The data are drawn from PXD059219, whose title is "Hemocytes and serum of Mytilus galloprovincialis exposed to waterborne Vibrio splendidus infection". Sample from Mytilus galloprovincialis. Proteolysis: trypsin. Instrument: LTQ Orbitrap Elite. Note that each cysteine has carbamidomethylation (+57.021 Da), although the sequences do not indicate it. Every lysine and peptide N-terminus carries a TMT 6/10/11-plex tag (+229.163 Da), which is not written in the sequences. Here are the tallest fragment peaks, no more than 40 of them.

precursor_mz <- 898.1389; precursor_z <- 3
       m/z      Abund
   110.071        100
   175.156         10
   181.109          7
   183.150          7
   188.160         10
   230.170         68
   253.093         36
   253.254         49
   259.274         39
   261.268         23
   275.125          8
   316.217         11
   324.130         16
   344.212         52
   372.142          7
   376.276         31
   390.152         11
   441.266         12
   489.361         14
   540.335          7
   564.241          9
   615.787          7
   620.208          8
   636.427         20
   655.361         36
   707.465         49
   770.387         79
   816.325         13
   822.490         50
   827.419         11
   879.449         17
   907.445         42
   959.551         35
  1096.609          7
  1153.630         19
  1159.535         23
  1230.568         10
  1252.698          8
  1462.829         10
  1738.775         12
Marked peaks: {"y1": 376.276, "y2": 489.361, "y3": 636.427, "y4": 707.465, "y5": 822.490, "y6": 959.551, "y7": 1096.609, "y8": 1153.630, "y9": 1252.698, "y11": 1462.829, "b1": 344.212, "b2": 441.266, "b3": 540.335, "b4": 655.361, "b5": 770.387, "b6": 907.445, "b8": 1159.535, "b9": 1230.568, "b9²⁺": 615.787, "a1": 316.217, "a6": 879.449, "int. DH": 253.093, "int. HH": 275.125, "int. HDA": 324.130, "int. DHH": 390.152, "int. PVDDH": 564.241, "immonium H": 110.071, "intact tag": 230.170}
Peptide: NPVDDHHDAPIVGHHDAFLK (prob. 99%)
Molecular formula: C115[13C]8H184N32[15N]2O34; Calculated monoisotopic mass: 2691.3923 Da; Precursor mass error: +0.9 ppm; Bonds covered: 17 of 19; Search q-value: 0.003; Precursor neutral mass: 2691.395 Da